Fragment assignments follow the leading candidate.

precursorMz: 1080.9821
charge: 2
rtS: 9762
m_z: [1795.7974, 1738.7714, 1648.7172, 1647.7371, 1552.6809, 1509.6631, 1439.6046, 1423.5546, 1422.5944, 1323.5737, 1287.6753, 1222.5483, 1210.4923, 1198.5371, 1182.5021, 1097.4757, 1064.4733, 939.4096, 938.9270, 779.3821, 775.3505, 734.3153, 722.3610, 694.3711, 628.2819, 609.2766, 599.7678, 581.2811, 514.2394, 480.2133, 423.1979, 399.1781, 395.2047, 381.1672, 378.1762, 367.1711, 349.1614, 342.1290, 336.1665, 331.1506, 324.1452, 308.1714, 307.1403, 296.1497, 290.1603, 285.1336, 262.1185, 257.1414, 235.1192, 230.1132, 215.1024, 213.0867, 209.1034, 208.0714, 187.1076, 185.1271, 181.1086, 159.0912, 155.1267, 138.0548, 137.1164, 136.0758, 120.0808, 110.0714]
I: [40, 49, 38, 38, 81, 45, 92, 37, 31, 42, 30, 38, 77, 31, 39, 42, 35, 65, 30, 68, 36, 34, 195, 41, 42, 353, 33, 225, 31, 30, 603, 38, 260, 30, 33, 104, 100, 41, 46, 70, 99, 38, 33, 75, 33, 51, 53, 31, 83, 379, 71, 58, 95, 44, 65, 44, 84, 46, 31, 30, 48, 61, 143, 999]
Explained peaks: 230.1132 y2 +PN | 367.1711 y3 +H | 514.2394 y4 +F | 628.2819 y5 +N | 775.3505 y6 +F | 1064.4733 y9 +TST | 1222.5483 y11 +SA | 1439.6046 y13 +GC[+57.0215] | 1552.6809 y14 +L | 1738.7714 y15 +W | 215.1024 b2 +DV | 423.1979 b4 +AH | 609.2766 b5 +W | 722.3610 b6 +L | 779.3821 b7 +G | 939.4096 b8 +C[+57.0215] | 1097.4757 b10 +SA | 1198.5371 b11 +T | 599.7678 b11^2 | 213.0867 y2-NH3 | 349.1614 y3-H2O | 187.1076 a2 | 395.2047 a4 | 581.2811 a5 | 181.1086 int. AH-CO | 209.1034 int. AH | 235.1192 int. HP | 257.1414 int. FH-CO | 262.1185 int. FN | 285.1336 int. FH | 296.1497 int. HW-CO | 308.1714 int. VAH | 324.1452 int. HW | 399.1781 int. NFH | 110.0714 imm(H) | 120.0808 imm(F) | 159.0912 imm(W)
Putative peptide: DVAHWLGC[+57.0215]SATSTFNFHPN 99%
Modifications: carbamidomethylation on C8; Theoretical neutral mass: 2159.9483 Da; Mass error: +0.6 ppm; Bond coverage: 13 of 18; Source protein: U5 small nuclear ribonucleoprotein 200 kDa helicase (SNRNP200, O75643); Residues: 1499-1517; Precursor neutral mass: 2159.950 Da; Order not shown by the fragments: D1-V2, A3-H4, S9-A10, S12-T13, P18-N19

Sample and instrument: Sample origin: Homo sapiens. Ion dissociation was performed by HCD.